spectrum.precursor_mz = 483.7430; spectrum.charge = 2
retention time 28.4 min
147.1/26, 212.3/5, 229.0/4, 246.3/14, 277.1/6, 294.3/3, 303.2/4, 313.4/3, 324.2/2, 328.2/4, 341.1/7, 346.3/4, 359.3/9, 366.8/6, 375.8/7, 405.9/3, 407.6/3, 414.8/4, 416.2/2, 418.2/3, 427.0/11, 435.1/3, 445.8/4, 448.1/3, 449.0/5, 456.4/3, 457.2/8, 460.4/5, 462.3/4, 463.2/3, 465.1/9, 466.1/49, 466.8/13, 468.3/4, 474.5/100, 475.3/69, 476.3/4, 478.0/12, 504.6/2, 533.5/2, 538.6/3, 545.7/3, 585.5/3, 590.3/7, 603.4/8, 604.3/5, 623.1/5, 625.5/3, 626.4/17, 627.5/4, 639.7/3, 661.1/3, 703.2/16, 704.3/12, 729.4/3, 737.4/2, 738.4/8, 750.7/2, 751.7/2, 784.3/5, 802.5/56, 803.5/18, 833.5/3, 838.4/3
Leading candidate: ESFEDLVK - 99%
Mods: none
Monoisotopic mass: 965.4706 Da
Precursor error: +0.9 ppm
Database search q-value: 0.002
Measured neutral mass: 965.471 Da
Residues whose order the peaks leave open: E1-F3, E4-D5
Peak assignments:
147.1,y(1)
246.3,y(2)
359.3,y(3)
456.4,y(4)-H2O
585.5,y(5)-H2O
590.3,b(5)-H2O
603.4,y(5)
703.2,b(6)-H2O
802.5,b(7)-H2O
803.5,b(7)-H2O iso1

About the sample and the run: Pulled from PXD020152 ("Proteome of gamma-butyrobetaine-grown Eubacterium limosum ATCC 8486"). The sample comes from Eubacterium limosum. Proteome of Eubacterium limosum grown on gamma-butyrobetaine to identify enzymes for its demethylation. Four biological replicate cultures were analyzed; comparison to lactate-grown cells comes from earlier datasets. The sample: strain: ATCC 8486; genome: CP019962.1; material: cells; treatment: gamma-butyrobetaine as growth substrate; dose: 50 mM; medium: defined anaerobic low salt medium. Proteins were subjected to digestion with trypsin. The data come from Orbitrap Fusion. MS2 resolution: low (0.5 m/z tolerance).